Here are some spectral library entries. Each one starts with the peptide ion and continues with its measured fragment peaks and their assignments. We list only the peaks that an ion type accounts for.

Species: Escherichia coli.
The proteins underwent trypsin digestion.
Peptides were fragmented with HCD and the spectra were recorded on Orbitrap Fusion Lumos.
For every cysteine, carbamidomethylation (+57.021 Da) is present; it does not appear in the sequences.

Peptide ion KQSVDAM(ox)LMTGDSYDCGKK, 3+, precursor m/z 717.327
(1261.520,0.36) y11, (1130.479,1.00) y10, (1029.432,0.83) y9, (1020.486,0.16) b9, (1011.440,0.21) y18²⁺
(1002.930,0.24) y18-NH3²⁺, (947.408,0.25) y17²⁺, (915.407,0.18) y17-CH4SO²⁺, (889.448,0.55) b8, (857.387,0.17) y7
(776.363,0.32) b7, (711.653,0.89) parent-NH3³⁺, (711.321,0.43) parent-H2O³⁺, (695.992,0.45) parent-CH4SO³⁺, (629.330,0.15) b6
(565.743,0.39) y10²⁺, (552.264,0.14) b10-H2O²⁺, (515.219,0.18) y9²⁺, (510.747,0.15) b9²⁺, (492.262,0.23) y4
(445.228,0.23) b8²⁺, (429.195,0.22) y7²⁺, (388.684,0.22) b7²⁺
Assignment confidence: almost certain